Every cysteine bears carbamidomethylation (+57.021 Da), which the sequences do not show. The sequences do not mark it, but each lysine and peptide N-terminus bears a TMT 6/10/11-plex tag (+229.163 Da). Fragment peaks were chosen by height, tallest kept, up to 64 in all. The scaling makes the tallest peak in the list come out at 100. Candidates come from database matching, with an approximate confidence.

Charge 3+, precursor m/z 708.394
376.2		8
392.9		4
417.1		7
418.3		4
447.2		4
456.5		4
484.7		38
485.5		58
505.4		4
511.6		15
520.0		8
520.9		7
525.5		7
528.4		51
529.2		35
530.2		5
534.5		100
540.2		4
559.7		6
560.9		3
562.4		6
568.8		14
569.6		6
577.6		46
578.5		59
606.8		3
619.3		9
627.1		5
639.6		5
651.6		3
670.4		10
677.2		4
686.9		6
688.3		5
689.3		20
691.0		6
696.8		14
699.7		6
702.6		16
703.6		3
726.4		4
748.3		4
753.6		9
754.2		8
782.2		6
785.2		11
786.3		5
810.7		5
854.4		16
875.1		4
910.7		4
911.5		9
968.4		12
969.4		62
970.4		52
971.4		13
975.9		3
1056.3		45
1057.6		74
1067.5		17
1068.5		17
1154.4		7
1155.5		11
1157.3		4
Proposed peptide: LGGAPTGQGVSPSPSAILER (confidence 99%)
Theoretical neutral mass: 2122.1585 Da | Share of listed intensity explained: 46% | Bond coverage: 8 of 19 | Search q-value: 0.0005 | Protein: SRC kinase signaling inhibitor 1 (Srcin1, Q9QWI6) | Protein positions: 420-439 | Protein's organism: Mus musculus | Measured neutral mass: 2122.160 Da
Marked peaks: 417.1: y3, 528.4: y10²⁺, 534.5: b10²⁺, 568.8: b11-H2O²⁺, 577.6: b11²⁺, 578.5: y11²⁺, 606.8: y12²⁺, 688.3: y6, 702.6: prec-H2O³⁺, 726.4: b6, 785.2: y7, 786.3: y7 13C, 968.4: b9, 969.4: y9, 1056.3: y10, 1067.5: b10, 1154.4: b11, 1155.5: y11

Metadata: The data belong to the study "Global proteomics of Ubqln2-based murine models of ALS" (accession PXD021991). Organisms in this study: Homo sapiens and Mus musculus. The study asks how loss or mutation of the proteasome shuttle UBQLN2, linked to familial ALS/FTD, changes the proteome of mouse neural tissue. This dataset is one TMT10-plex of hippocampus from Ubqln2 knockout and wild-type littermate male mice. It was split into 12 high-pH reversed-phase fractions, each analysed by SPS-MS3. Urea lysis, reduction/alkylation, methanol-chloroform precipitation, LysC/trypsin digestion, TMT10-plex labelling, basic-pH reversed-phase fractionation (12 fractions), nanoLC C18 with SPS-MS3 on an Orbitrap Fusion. Conditions of this sample: material: hippocampus; tmt channels: Ubqln2 knockout and wild type littermates mixed; method: TMT10-plex SPS-MS3, Orbitrap Fusion; fraction: 7. Proteins were subjected to digestion with trypsin. Peptides were fragmented with CID. Fragment masses are of low resolution, good to about 0.5 m/z.